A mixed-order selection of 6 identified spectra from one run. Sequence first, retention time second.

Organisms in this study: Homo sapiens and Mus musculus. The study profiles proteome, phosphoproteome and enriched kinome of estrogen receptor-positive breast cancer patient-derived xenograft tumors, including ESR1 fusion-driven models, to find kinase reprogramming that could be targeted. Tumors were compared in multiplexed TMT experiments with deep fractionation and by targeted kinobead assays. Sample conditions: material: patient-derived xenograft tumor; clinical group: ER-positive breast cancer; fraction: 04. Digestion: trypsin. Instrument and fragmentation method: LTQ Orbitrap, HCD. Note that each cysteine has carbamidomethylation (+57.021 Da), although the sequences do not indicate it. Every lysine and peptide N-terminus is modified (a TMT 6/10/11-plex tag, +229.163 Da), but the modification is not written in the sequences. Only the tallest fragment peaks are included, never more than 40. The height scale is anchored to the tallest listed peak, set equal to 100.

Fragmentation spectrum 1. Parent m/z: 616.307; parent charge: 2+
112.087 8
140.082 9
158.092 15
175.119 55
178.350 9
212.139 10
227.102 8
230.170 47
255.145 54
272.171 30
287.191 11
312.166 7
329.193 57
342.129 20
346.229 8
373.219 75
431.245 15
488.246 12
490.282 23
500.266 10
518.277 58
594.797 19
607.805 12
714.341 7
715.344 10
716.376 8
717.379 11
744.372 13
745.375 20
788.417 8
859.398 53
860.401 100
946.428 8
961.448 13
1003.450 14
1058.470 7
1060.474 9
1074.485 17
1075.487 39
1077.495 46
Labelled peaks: 373.219: y3, 518.277: b4, 175.119: y1, 255.145: y2-NH3, 859.398: b7, 230.170: intact tag, 272.171: y2, 490.282: a4, 342.129: PED internal, 158.092: y1-NH3, 431.245: b3, 744.372: b6, 488.246: y4, 287.191: b1, 500.266: b4-H2O, 716.376: a6, 227.102: PE internal, 346.229: a2, 112.087: imm. R-NH3, 714.341: y6
Candidate: GSGSPEDTPR
P(correct): 99%
Recorded at 23.4 min

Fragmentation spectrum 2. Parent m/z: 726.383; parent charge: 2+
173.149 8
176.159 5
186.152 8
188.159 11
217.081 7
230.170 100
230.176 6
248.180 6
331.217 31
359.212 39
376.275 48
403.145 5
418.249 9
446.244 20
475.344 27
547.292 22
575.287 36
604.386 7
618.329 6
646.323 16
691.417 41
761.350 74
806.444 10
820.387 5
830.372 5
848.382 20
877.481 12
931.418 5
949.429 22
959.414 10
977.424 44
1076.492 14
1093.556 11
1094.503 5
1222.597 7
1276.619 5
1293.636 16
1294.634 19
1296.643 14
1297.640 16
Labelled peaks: 230.170: intact tag, 761.350: b5, 376.275: y1, 977.424: b7, 691.417: y4, 359.212: b1, 575.287: b3, 331.217: a1, 475.344: y2, 949.429: a7, 848.382: b6, 446.244: b2, 646.323: b4, 1076.492: b8, 877.481: y6, 1093.556: y8, 959.414: b7-H2O, 806.444: y5, 418.249: a2, 604.386: y3, 217.081: SE internal, 618.329: a4, 820.387: a6, 403.145: SEAD internal, 830.372: b6-H2O
Candidate: ESEADSEVK
P(correct): 99%
Recorded at 31.0 min

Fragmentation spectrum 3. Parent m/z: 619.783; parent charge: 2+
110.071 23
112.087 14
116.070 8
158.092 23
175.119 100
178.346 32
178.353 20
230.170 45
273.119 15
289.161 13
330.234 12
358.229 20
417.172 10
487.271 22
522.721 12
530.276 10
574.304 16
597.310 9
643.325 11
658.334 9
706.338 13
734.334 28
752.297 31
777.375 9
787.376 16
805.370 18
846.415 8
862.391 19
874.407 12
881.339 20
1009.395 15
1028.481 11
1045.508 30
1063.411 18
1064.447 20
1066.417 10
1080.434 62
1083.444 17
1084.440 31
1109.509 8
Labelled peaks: 175.119: y1, 230.170: intact tag, 752.297: y7, 734.334: b4, 158.092: y1-NH3, 487.271: b2, 1064.447: b8, 881.339: y8, 358.229: b1, 862.391: b6, 805.370: b5, 574.304: b3, 273.119: y2-NH3, 112.087: imm. R-NH3, 706.338: a4, 330.234: a1, 417.172: y4-NH3, 777.375: a5
Candidate: QESCAGSDR
P(correct): 99%
Recorded at 19.0 min

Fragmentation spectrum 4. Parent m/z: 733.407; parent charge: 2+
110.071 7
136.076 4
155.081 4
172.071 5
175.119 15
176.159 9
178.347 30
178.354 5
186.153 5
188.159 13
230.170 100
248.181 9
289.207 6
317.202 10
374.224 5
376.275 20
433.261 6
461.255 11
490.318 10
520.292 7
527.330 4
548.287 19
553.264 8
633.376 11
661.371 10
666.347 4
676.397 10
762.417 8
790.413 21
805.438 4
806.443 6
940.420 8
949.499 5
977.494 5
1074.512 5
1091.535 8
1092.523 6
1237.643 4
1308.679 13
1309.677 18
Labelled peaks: 230.170: intact tag, 790.413: b6, 376.275: y1, 548.287: b4, 461.255: b3, 633.376: a5, 490.318: y2, 661.371: b5, 676.397: y3, 317.202: b1, 762.417: a6, 520.292: a4, 433.261: a3, 289.207: a1, 374.224: b2, 805.438: y4
Candidate: SGSSLEWNK
P(correct): 99%
Probable co-eluting peptide: YCICNPGVVR [z=2] - 175.119: y1, 527.330: y5, 553.264: b2, 666.347: b3, 940.420: b5, 1074.512: y9
Recorded at 47.8 min

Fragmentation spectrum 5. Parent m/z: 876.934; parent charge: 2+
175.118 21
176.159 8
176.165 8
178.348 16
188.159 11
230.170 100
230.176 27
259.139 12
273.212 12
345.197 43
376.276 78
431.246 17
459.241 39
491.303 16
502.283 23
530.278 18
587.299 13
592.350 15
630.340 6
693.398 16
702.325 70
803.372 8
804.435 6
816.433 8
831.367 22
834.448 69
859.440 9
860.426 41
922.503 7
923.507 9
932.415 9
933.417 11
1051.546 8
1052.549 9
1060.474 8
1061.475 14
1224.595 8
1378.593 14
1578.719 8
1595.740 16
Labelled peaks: 230.170: intact tag, 376.276: y1, 702.325: b5, 345.197: b1, 459.241: b2, 502.283: a3, 831.367: b6, 530.278: b3, 431.246: a2, 693.398: y4, 491.303: y2, 592.350: y3, 587.299: b4, 932.415: b7, 1052.549: y7 iso1, 1051.546: y7, 803.372: a6, 1060.474: b8, 922.503: y6, 804.435: y5-NH3
Candidate: DNAGDETQTTDK
P(correct): 99%
Recorded at 28.1 min

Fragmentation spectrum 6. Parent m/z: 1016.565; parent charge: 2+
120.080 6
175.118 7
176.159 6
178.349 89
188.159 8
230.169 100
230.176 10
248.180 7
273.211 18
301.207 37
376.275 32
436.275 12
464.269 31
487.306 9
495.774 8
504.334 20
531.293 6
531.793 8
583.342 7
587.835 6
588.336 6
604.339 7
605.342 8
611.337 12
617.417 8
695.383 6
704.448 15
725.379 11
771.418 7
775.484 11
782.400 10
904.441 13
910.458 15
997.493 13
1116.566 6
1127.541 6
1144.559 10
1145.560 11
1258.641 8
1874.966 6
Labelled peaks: 230.169: intact tag, 301.207: b1, 376.275: y1, 464.269: b2, 504.334: y2, 273.211: a1, 704.448: y4, 910.458: b6, 997.493: b7, 611.337: b3, 436.275: a2, 775.484: y5, 725.379: b4, 1145.560: b8 iso1, 1144.559: b8, 782.400: b5, 487.306: y2-NH3, 617.417: y3, 583.342: a3, 120.080: imm. F, 1116.566: a8, 1127.541: b8-NH3
Candidate: AYFNGQSFIASIQK
P(correct): 99%
Recorded at 86.2 min